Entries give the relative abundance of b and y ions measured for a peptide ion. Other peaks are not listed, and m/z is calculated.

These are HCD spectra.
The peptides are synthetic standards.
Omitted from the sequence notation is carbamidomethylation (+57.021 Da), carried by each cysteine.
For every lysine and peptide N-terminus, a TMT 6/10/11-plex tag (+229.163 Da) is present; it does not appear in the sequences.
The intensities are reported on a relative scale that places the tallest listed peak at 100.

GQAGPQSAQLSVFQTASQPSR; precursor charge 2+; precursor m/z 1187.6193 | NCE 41
mass 175.119 height 21.0 label y1
mass 262.151 height 2.0 label y2
mass 287.192 height 49.0 label b1
mass 359.204 height 30.0 label y3
mass 415.250 height 100.0 label b2
mass 486.287 height 51.0 label b3
mass 487.262 height 8.0 label y4
mass 543.309 height 52.0 label b4
mass 574.294 height 11.0 label y5
mass 640.362 height 4.0 label b5
mass 645.331 height 15.0 label y6
mass 746.379 height 10.0 label y7
mass 768.420 height 24.0 label b6
mass 855.452 height 17.0 label b7
mass 874.438 height 7.0 label y8
mass 926.489 height 16.0 label b8
mass 1021.506 height 10.0 label y9
mass 1054.548 height 17.0 label b9
mass 1120.575 height 5.0 label y10
mass 1167.632 height 5.0 label b10
mass 1207.607 height 11.0 label y11
mass 1254.664 height 5.0 label b11
mass 1320.691 height 6.0 label y12
mass 1353.732 height 1.0 label b12
mass 1448.749 height 3.0 label y13
mass 1519.786 height 4.0 label y14
mass 1606.818 height 3.0 label y15
mass 1831.930 height 1.0 label y17
mass 1888.951 height 1.0 label y18

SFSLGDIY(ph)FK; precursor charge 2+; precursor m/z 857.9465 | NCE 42
mass 317.202 height 70.0 label b1
mass 376.276 height 55.0 label y1
mass 464.271 height 42.0 label b2
mass 523.344 height 36.0 label y2
mass 551.303 height 64.0 label b3
mass 664.387 height 21.0 label b4
mass 721.408 height 13.0 label b5
mass 766.374 height 16.0 label y3
mass 836.435 height 100.0 label b6
mass 879.458 height 18.0 label y4
mass 949.519 height 14.0 label b7
mass 994.485 height 3.0 label y5
mass 1051.506 height 9.0 label y6
mass 1164.590 height 4.0 label y7
mass 1192.549 height 4.0 label b8
mass 1251.622 height 3.0 label y8
mass 1339.617 height 2.0 label b9

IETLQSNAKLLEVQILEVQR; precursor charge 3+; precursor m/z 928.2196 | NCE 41
mass 175.119 height 100.0 label y1
mass 303.178 height 24.0 label y2
mass 343.254 height 75.0 label b1
mass 402.246 height 64.6 label y3
mass 472.297 height 93.8 label b2
mass 531.289 height 24.0 label y4
mass 573.345 height 83.3 label b3
mass 644.373 height 30.2 label y5
mass 686.429 height 60.4 label b4
mass 722.432 height 95.8 label b9^2
mass 757.457 height 18.8 label y6
mass 778.974 height 43.8 label b10^2
mass 814.487 height 58.3 label b5
mass 835.516 height 38.5 label b11^2
mass 849.030 height 14.6 label y12^2
mass 884.548 height 14.6 label y13^2
mass 885.515 height 32.3 label y7
mass 900.038 height 75.0 label b12^2
mass 901.519 height 17.7 label b6
mass 941.570 height 7.3 label y14^2
mass 949.572 height 19.8 label b13^2
mass 984.584 height 45.8 label y8
mass 1013.601 height 30.2 label b14^2
mass 1015.562 height 15.6 label b7
mass 1049.115 height 9.4 label y16^2
mass 1070.143 height 6.2 label b15^2
mass 1113.626 height 41.7 label y9
mass 1220.702 height 8.3 label y19^2
mass 1226.710 height 37.5 label y10
mass 1304.770 height 8.3 label b19^2
mass 1339.794 height 22.9 label y11

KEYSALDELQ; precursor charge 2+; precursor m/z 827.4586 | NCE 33
mass 147.076 height 18.0 label y1
mass 260.160 height 11.0 label y2
mass 519.305 height 13.0 label b5^2
mass 575.847 height 13.0 label b6^2
mass 587.428 height 3.0 label b1
mass 633.361 height 86.0 label b7^2
mass 697.882 height 100.0 label b8^2
mass 716.471 height 3.0 label b2
mass 754.424 height 28.0 label b9^2
mass 879.534 height 2.0 label b3
mass 966.566 height 2.0 label b4
mass 1037.603 height 4.0 label b5
mass 1150.687 height 2.0 label b6
mass 1265.714 height 5.0 label b7
mass 1394.757 height 5.0 label b8
mass 1507.841 height 1.0 label b9

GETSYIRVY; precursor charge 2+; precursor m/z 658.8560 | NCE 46
mass 182.081 height 8.0 label y1
mass 281.150 height 4.0 label y2
mass 287.192 height 11.0 label b1
mass 416.234 height 33.0 label b2
mass 437.251 height 7.0 label y3
mass 517.282 height 31.0 label b3
mass 518.785 height 4.0 label b7^2
mass 550.335 height 6.0 label y4
mass 604.314 height 100.0 label b4
mass 713.398 height 4.0 label y5
mass 767.377 height 48.0 label b5
mass 800.430 height 5.0 label y6
mass 880.461 height 11.0 label b6
mass 901.478 height 9.0 label y7
mass 1030.520 height 1.0 label y8

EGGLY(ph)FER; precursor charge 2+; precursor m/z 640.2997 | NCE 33
mass 175.119 height 100.0 label y1
mass 304.162 height 6.0 label y2
mass 359.213 height 48.0 label b1
mass 416.234 height 10.0 label b2
mass 451.230 height 7.0 label y3
mass 473.256 height 13.0 label b3
mass 586.340 height 39.0 label b4
mass 694.260 height 6.0 label y4
mass 807.344 height 5.0 label y5
mass 829.369 height 58.0 label b5
mass 864.365 height 13.0 label y6
mass 921.387 height 51.0 label y7
mass 976.438 height 27.0 label b6
mass 1105.480 height 61.0 label b7

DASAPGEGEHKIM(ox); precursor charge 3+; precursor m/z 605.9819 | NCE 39
mass 166.053 height 10.0 label y1
mass 279.137 height 6.0 label y2
mass 345.197 height 25.0 label b1
mass 387.231 height 9.0 label y4^2
mass 416.234 height 14.0 label b2
mass 480.263 height 5.0 label y6^2
mass 503.266 height 45.0 label b3
mass 573.295 height 6.0 label y8^2
mass 574.303 height 100.0 label b4
mass 590.775 height 24.0 label b10^2
mass 621.821 height 6.0 label y9^2
mass 636.395 height 6.0 label y3
mass 671.356 height 4.0 label b5
mass 728.378 height 20.0 label b6
mass 769.404 height 1.0 label b11^2
mass 773.454 height 3.0 label y4
mass 857.420 height 15.0 label b7
mass 914.442 height 10.0 label b8
mass 959.518 height 2.0 label y6
mass 1043.484 height 28.0 label b9

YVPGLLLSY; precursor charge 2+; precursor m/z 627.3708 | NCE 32
mass 182.081 height 13.0 label y1
mass 269.113 height 24.0 label y2
mass 382.197 height 2.0 label y3
mass 393.234 height 5.0 label b1
mass 492.302 height 26.0 label b2
mass 646.376 height 27.0 label b4
mass 759.460 height 100.0 label b5
mass 872.544 height 91.0 label b6
mass 985.628 height 15.0 label b7
mass 1072.660 height 1.0 label b8

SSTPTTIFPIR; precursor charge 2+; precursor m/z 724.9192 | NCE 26
mass 175.119 height 84.0 label y1
mass 317.202 height 50.0 label b1
mass 385.256 height 32.0 label y3
mass 404.234 height 32.0 label b2
mass 505.282 height 100.0 label b3
mass 532.324 height 21.0 label y4
mass 804.430 height 25.0 label b6
mass 917.514 height 59.0 label b7
mass 944.556 height 89.0 label y8
mass 1045.604 height 22.0 label y9
mass 1064.583 height 99.0 label b8
mass 1132.636 height 45.0 label y10

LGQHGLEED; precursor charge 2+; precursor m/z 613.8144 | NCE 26
mass 134.045 height 6.0 label y1
mass 263.087 height 7.0 label y2
mass 333.200 height 9.0 label b4^2
mass 343.254 height 2.0 label b1
mass 361.711 height 52.0 label b5^2
mass 392.130 height 6.0 label y3
mass 400.276 height 3.0 label b2
mass 418.253 height 39.0 label b6^2
mass 482.774 height 100.0 label b7^2
mass 505.214 height 2.0 label y4
mass 528.334 height 22.0 label b3
mass 547.296 height 93.0 label b8^2
mass 562.235 height 4.0 label y5
mass 665.393 height 34.0 label b4
mass 699.294 height 11.0 label y6
mass 722.415 height 15.0 label b5
mass 835.499 height 22.0 label b6
mass 884.374 height 1.0 label y8
mass 964.541 height 7.0 label b7

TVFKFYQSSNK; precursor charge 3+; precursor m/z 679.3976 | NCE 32
mass 331.218 height 42.0 label b1
mass 376.276 height 30.0 label y1
mass 430.286 height 31.0 label b2
mass 467.810 height 43.0 label b4^2
mass 490.319 height 22.0 label y2
mass 541.344 height 61.0 label b5^2
mass 577.351 height 57.0 label y3
mass 622.876 height 80.0 label b6^2
mass 664.383 height 100.0 label y4
mass 686.905 height 70.0 label b7^2
mass 730.419 height 51.0 label y8^2
mass 773.937 height 15.0 label b9^2
mass 792.441 height 54.0 label y5
mass 803.953 height 45.0 label y9^2
mass 830.959 height 20.0 label b10^2
mass 853.488 height 47.0 label y10^2
mass 934.613 height 6.0 label b4
mass 955.505 height 47.0 label y6
mass 1081.681 height 5.0 label b5
mass 1102.573 height 28.0 label y7
mass 1244.744 height 5.0 label b6
mass 1372.803 height 4.0 label b7
mass 1459.831 height 3.0 label y8

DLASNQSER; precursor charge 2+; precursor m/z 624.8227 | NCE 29
mass 175.119 height 100.0 label y1
mass 304.162 height 8.0 label y2
mass 345.197 height 78.0 label b1
mass 391.194 height 8.0 label y3
mass 458.281 height 28.0 label b2
mass 529.318 height 45.0 label b3
mass 633.295 height 7.0 label y5
mass 720.327 height 24.0 label y6
mass 730.393 height 20.0 label b5
mass 791.364 height 30.0 label y7
mass 858.452 height 27.0 label b6
mass 904.448 height 54.0 label y8
mass 945.484 height 12.0 label b7
mass 1074.526 height 45.0 label b8

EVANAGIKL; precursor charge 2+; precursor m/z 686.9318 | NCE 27
mass 359.213 height 42.0 label b1
mass 458.281 height 40.0 label b2
mass 489.360 height 23.0 label y2
mass 529.318 height 22.0 label b3
mass 621.385 height 100.0 label b8^2
mass 643.361 height 15.0 label b4
mass 659.465 height 27.0 label y4
mass 714.398 height 20.0 label b5
mass 730.502 height 15.0 label y5
mass 771.420 height 7.0 label b6
mass 844.545 height 15.0 label y6
mass 884.504 height 10.0 label b7
mass 915.582 height 21.0 label y7
mass 1014.651 height 19.0 label y8